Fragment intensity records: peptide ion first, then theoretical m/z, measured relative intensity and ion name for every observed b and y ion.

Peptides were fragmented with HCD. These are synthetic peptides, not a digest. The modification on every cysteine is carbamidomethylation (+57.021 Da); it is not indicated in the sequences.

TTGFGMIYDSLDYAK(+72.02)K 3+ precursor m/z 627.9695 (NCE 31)
147.113 ... 0.295 y1+
203.103 ... 0.153 b2+
260.124 ... 0.035 b3+
291.168 ... 0.036 y4++
347.229 ... 0.473 y2+
348.682 ... 0.014 y5++
405.224 ... 0.032 y6++
407.193 ... 0.068 b4+
418.266 ... 0.337 y3+
464.214 ... 0.092 b5+
581.329 ... 0.363 y4+
587.785 ... 0.008 y9++
595.254 ... 0.169 b6+
644.327 ... 0.003 y10++
696.356 ... 1.000 y5+
708.339 ... 0.168 b7+
738.358 ... 0.035 y12++
809.440 ... 0.266 y6+
840.403 ... 0.013 y14++
871.402 ... 0.016 b8+
896.472 ... 0.347 y7+
986.429 ... 0.067 b9+
1011.499 ... 0.257 y8+
1073.461 ... 0.004 b10+
1174.563 ... 0.279 y9+
1186.545 ... 0.016 b11+
1287.647 ... 0.025 y10+

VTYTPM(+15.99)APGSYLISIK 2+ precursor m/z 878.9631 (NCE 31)
147.113 ... 1.000 y1+
201.123 ... 0.871 b2+
260.197 ... 0.255 y2+
347.229 ... 0.257 y3+
364.187 ... 0.481 b3+
460.313 ... 0.158 y4+
465.234 ... 0.291 b4+
489.287 ... 0.144 y9++
573.397 ... 0.218 y5+
646.850 ... 0.740 y12++
736.460 ... 0.085 y6+
880.514 ... 0.036 y8+
977.567 ... 0.656 y9+
1021.466 ... 0.036 b10+
1048.604 ... 0.471 y10+
1195.639 ... 0.075 y11+
1292.692 ... 0.792 y12+
1556.803 ... 0.055 y14+

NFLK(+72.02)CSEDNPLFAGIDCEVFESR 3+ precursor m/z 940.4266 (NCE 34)
175.119 ... 1.000 y1+
262.119 ... 0.234 b2+
262.151 ... 0.277 y2+
375.203 ... 0.193 b3+
575.319 ... 0.157 b4+
637.330 ... 0.177 y5+
934.928 ... 0.354 y16++
1041.431 ... 0.348 y8+
1141.509 ... 0.225 b19++

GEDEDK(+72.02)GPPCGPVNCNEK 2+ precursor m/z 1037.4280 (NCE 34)
147.113 ... 0.663 y1+
187.071 ... 0.524 b2+
276.155 ... 0.464 y2+
302.098 ... 0.447 b3+
390.198 ... 0.569 y3+
900.358 ... 0.428 b8+
917.415 ... 1.000 y8+

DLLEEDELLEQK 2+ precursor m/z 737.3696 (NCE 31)
147.113 ... 0.236 y1+
229.118 ... 1.000 b2+
275.171 ... 0.205 y2+
342.202 ... 0.264 b3+
380.216 ... 0.009 y6++
404.214 ... 0.107 y3+
471.245 ... 0.030 b4+
502.251 ... 0.039 y8++
517.298 ... 0.167 y4+
600.288 ... 0.047 b5+
630.382 ... 0.092 y5+
715.314 ... 0.015 b6+
759.425 ... 0.088 y6+
844.357 ... 0.012 b7+
874.452 ... 0.202 y7+
957.441 ... 0.006 b8+
1003.494 ... 0.246 y8+
1070.525 ... 0.010 b9+
1132.537 ... 0.366 y9+
1245.621 ... 0.096 y10+

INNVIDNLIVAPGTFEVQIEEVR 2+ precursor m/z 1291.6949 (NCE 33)
175.119 ... 0.082 y1+
228.134 ... 0.146 b2+
274.187 ... 0.098 y2+
342.177 ... 0.201 b3+
403.230 ... 0.056 y3+
441.246 ... 0.184 b4+
532.273 ... 0.035 y4+
554.330 ... 0.056 b5+
645.357 ... 0.041 y5+
669.357 ... 0.055 b6+
702.362 ... 0.017 y12++
773.415 ... 0.042 y6+
783.400 ... 0.104 b7+
872.484 ... 0.082 y7+
896.484 ... 0.170 b8+
1001.526 ... 0.035 y8+
1009.568 ... 0.020 b9+
1108.636 ... 0.010 b10+
1148.595 ... 0.040 y9+
1249.642 ... 0.024 y10+
1306.664 ... 0.074 y11+
1403.717 ... 1.000 y12+
1474.754 ... 0.568 y13+
1573.822 ... 0.462 y14+
1686.906 ... 0.238 y15+
1799.990 ... 0.036 y16+
1914.033 ... 0.026 y17+

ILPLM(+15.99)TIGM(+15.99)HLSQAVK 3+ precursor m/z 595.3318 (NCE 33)
147.113 ... 1.000 y1+
227.175 ... 0.477 b2+
317.218 ... 0.129 y3+
391.730 ... 0.173 y7++
532.309 ... 0.356 y5+
600.824 ... 0.232 y11++
645.393 ... 0.404 y6+
670.359 ... 0.153 b12++
674.342 ... 0.486 y12++
730.884 ... 0.326 y13++
779.410 ... 0.763 y14++
986.509 ... 0.349 y9+
1002.536 ... 0.419 b9+
1200.641 ... 0.195 y11+